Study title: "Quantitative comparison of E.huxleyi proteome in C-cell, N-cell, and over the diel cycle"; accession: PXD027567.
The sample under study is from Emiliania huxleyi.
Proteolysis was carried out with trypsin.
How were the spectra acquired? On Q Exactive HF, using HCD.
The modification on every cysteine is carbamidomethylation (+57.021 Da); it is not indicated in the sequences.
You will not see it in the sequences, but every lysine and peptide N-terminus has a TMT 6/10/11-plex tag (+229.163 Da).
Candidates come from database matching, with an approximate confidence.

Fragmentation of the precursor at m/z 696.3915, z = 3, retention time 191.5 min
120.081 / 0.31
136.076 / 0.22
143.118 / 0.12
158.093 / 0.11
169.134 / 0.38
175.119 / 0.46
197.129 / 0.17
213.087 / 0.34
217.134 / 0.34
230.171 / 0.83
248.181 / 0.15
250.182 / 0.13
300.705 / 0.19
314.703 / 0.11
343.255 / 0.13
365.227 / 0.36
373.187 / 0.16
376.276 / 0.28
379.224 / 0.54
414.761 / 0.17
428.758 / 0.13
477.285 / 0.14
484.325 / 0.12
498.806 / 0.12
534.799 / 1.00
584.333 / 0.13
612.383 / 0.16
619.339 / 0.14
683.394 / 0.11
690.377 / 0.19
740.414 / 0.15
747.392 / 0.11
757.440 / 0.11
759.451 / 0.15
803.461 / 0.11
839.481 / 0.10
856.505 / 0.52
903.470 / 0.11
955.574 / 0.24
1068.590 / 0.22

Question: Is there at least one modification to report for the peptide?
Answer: Yes. On the peptide: oxidation on M12.

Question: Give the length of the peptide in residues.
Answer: It contains 15 residues.

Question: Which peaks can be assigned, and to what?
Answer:
- 120.08: F immonium
- 158.09: y1-NH3+
- 169.13: int. VP-CO
- 175.12: y1+
- 197.13: int. VP
- 213.09: int. PD
- 230.17: intact tag
- 250.18: b2++
- 314.70: b3++
- 343.26: b1+
- 373.19: int. PFQ
- 379.22: b4++
- 428.76: b5++
- 477.29: b6++
- 484.33: y4-CH4SO+
- 534.80: b7++
- 584.33: b8++
- 612.38: y5-CH4SO+
- 740.41: b4-NH3+
- 757.44: b4+
- 759.45: y6-CH4SO+
- 839.48: b5-NH3+
- 856.51: b5+
- 903.47: y7-NH3+
- 955.57: y8-CH4SO+
- 1068.59: b7+

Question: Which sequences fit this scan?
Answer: LREEVPDVPFQM[Oxidation]LLR
Chance of being right: 99%

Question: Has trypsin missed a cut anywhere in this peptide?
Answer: The peptide has 1, after R2.

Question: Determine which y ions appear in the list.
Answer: y1.

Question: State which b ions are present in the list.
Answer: b1, b2, b3, b4, b5, b6, b7 and b8.